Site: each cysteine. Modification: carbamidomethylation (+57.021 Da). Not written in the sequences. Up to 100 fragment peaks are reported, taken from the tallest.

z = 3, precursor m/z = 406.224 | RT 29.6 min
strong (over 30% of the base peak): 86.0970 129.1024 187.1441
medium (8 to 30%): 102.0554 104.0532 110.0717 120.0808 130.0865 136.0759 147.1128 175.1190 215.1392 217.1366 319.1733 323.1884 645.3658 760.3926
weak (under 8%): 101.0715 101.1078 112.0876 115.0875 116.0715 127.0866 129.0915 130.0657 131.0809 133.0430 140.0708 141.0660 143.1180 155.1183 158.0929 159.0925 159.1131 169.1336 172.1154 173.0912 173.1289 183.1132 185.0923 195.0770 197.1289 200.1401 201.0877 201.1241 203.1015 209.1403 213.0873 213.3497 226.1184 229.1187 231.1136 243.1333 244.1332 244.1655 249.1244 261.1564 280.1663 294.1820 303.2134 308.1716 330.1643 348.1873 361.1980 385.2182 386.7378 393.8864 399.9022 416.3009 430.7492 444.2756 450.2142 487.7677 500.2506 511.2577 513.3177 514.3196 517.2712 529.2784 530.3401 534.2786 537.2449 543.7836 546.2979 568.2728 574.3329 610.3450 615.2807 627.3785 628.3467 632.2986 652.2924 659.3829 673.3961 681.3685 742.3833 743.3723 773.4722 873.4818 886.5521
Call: LETLDVRENK (0.99)
Mods: none
Chemical formula: C51H89N15O19
Calculated mass: 1215.6459 Da
Explained intensity: 49%
Protein: Uncharacterized protein (DPMN_001921, A0A9D4RQR9)
Residues: 108-117
Protein's organism: Dreissena polymorpha
Residues the ladder does not order: L1-E2, R7-E8
Ion assignments: imm. L/I 86.0970, imm. K 101.1078, imm. E 102.0554, imm. R-17 112.0876, y1-18 129.1024, y1-17 130.0865, y2(2+) 131.0809, y1 147.1128, a2 215.1392, b2 243.1333, y2-17 244.1332, y2 261.1564, y5(2+) 323.1884, int(TLD) 330.1643, int(VRE) 385.2182, y8(2+) 487.7677, y4-17 529.2784, y4 546.2979, y5-17 628.3467, y5 645.3658, y6-18 742.3833, y6-17 743.3723, y6 760.3926, y7 873.4818

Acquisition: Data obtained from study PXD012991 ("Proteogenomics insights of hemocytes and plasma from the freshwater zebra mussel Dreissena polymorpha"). Origin (species): Dreissena polymorpha. The digestion used trypsin. What were the spectra measured on? Q Exactive.